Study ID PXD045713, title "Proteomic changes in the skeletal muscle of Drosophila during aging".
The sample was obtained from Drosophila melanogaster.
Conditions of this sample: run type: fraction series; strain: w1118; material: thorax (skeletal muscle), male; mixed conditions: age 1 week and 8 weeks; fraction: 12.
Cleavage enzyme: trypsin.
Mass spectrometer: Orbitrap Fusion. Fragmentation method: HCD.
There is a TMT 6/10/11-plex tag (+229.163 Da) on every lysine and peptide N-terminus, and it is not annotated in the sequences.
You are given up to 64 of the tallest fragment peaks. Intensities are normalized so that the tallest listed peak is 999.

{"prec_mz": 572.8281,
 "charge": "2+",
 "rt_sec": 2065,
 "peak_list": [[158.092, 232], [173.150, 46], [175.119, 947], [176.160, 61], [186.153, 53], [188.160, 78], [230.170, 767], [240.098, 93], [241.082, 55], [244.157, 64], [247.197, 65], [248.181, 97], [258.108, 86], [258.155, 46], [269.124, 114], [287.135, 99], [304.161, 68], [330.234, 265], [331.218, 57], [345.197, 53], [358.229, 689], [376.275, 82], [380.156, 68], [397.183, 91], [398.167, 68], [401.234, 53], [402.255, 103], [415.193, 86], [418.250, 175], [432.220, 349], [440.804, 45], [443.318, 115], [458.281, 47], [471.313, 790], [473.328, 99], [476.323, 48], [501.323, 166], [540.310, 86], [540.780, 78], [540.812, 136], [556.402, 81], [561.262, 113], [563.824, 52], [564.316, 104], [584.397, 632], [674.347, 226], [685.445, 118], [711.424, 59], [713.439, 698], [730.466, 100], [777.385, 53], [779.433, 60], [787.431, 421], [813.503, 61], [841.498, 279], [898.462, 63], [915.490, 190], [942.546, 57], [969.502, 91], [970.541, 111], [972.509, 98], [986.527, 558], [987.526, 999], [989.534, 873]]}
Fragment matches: 175.12 y1 +R, 304.16 y2 +E, 432.22 y3 +Q, 561.26 y4 +E, 674.35 y5 +L, 787.43 y6 +L, 358.23 b1 +Q, 471.31 b2 +L, 584.40 b3 +L, 713.44 b4 +E, 841.50 b5 +Q, 970.54 b6 +E, 158.09 y1-NH3, 287.14 y2-NH3, 415.19 y3-NH3, 330.23 a1, 443.32 a2, 556.40 a3, 685.45 a4, 813.50 a5, 942.55 a6, 563.82 prec-H2O 2+, 564.32 prec-NH3 2+, 240.10 int. EQ-H2O, 258.11 int. EQ, 230.17 whole tag
Peptide call: QLLEQER
Reliability: near certain
Other possibilities: none close
Modified residues: only the fixed ones
Molecular formula: C46[13C]4H86N13[15N]O16
Precursor mass error: -3.0 ppm
Share of listed intensity explained: 59%
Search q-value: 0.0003
Neutral mass: 1143.642 Da
Order taken from the database: none